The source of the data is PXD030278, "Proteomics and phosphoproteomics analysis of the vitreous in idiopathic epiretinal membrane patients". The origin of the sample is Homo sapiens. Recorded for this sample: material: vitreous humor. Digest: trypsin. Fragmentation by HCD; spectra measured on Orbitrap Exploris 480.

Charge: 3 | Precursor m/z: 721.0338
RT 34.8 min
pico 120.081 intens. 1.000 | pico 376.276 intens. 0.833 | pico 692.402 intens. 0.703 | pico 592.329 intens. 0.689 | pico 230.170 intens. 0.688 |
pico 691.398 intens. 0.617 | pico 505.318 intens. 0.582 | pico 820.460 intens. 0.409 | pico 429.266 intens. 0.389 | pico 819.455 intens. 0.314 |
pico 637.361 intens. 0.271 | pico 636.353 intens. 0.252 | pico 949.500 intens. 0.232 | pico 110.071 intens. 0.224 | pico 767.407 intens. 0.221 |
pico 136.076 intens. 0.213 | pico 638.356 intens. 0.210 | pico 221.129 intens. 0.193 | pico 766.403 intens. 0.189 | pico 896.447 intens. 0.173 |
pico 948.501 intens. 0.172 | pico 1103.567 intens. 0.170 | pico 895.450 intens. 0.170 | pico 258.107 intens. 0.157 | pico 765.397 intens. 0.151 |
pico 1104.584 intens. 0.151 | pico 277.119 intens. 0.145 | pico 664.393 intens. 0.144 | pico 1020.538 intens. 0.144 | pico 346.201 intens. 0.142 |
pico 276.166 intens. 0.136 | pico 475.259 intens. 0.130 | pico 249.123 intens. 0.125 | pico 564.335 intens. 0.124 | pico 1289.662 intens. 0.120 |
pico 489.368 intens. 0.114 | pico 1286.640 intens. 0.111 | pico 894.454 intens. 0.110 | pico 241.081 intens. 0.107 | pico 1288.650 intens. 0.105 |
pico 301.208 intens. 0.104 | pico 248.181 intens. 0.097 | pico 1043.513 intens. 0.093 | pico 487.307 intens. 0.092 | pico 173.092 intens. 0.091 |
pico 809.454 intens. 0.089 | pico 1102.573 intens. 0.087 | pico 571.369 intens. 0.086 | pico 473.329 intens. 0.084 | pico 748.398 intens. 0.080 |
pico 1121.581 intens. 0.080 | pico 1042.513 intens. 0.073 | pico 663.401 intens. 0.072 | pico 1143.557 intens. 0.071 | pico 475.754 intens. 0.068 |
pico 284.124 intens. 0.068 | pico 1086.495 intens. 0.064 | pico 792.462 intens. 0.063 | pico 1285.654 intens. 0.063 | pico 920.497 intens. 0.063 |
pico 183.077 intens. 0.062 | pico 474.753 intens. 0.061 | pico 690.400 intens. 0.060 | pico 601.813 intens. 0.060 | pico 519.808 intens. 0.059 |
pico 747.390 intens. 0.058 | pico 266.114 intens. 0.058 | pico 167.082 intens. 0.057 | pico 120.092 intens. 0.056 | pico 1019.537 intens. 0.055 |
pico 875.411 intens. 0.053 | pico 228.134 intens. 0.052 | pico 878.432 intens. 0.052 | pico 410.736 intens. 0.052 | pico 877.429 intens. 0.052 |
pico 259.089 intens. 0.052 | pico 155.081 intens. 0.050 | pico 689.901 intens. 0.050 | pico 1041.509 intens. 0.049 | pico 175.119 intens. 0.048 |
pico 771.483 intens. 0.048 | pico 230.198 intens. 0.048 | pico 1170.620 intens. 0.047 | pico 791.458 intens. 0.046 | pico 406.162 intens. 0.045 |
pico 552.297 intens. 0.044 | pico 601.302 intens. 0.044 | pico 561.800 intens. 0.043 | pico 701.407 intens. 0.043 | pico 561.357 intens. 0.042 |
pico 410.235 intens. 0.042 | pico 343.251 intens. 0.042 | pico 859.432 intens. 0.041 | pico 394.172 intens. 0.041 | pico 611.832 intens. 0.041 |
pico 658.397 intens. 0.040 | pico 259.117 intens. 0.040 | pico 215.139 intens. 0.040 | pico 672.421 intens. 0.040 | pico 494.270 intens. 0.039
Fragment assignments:
immonium F	120.081
immonium Y	136.076
int(AT-H2O)	155.081
int(AT)	173.092
int(TF-CO)	221.129
int(VQ)	228.134
tag ion	230.170
int(TF)	249.123
int(QE)	258.107
int(FE)	277.119
b1	301.208
y1	376.276
int(FEE)	406.162
b2	429.266
y2-H2O	487.307
y2	505.318
a3	564.335
b3	592.329
y3	636.353
a4	663.401
b4	691.398
y4-H2O	747.390
y4	765.397
a5	791.458
b5	819.455
y5	894.454
b6	948.501
b7	1019.537
y6	1041.509
b8-H2O	1102.573
b8-NH3	1103.567
Candidate peptides: {"(tmt)-AQYVQEATFEEMEK(tmt)": "99%"}
Formula: C90[13C]8H151N19[15N]2O31S
Cleavages seen: 13 of 13
Species: Homo sapiens
Neutral mass: 2160.080 Da
Cleavage: one end was not made by the enzyme
Order taken from the database: none